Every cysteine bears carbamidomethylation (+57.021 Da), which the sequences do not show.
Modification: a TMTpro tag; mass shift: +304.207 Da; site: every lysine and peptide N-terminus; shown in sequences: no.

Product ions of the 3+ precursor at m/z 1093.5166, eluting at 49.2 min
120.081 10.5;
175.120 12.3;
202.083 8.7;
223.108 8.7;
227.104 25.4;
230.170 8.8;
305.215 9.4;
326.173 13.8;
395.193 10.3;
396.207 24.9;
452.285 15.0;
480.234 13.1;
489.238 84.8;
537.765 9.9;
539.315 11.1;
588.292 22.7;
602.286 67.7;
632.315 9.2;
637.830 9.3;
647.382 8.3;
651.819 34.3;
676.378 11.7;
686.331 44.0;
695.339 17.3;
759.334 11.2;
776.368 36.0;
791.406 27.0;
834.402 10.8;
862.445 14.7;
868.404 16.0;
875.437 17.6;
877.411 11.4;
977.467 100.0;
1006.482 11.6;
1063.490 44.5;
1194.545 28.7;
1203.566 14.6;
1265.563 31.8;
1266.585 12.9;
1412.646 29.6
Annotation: imm F 120.081; y1 175.120; int NS 202.083; int PE 227.104; whole tag 305.215; int PEV 326.173; b4++ 396.207; b1 452.285; b6-H2O++ 480.234; b6++ 489.238; b7++ 537.765; b2 539.315; b8++ 602.286; y6 632.315; b9++ 651.819; b3 676.378; b10-H2O++ 686.331; b10++ 695.339; y8-NH3 759.334; y8 776.368; b4 791.406; b5 862.445; b13-H2O++ 868.404; y9 875.437; b13++ 877.411; b6 977.467; y10 1006.482; y11 1063.490; y12 1194.545; b8 1203.566; y14 1412.646
Best match: FSHDADPEVSYNSIFAMGMVGSGTNNAR (confidence 99%)
Modifications: only the fixed ones; Chemical formula: C134[13C]7H213N37[15N]2O47S2; Calculated mass: 3277.5093 Da; Mass error: +5.7 ppm; Share of listed intensity explained: 86%; From protein: 26S proteasome non-ATPase regulatory subunit 2 (Psmd2, Q8VDM4)

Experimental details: Origin (species): Mus musculus. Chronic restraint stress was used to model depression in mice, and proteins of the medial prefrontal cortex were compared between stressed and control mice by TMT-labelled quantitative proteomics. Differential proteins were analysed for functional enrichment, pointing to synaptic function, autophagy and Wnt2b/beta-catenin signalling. Experimental condition: material: medial prefrontal cortex. The digestion used trypsin. The mass spectrometer was Orbitrap Fusion Lumos.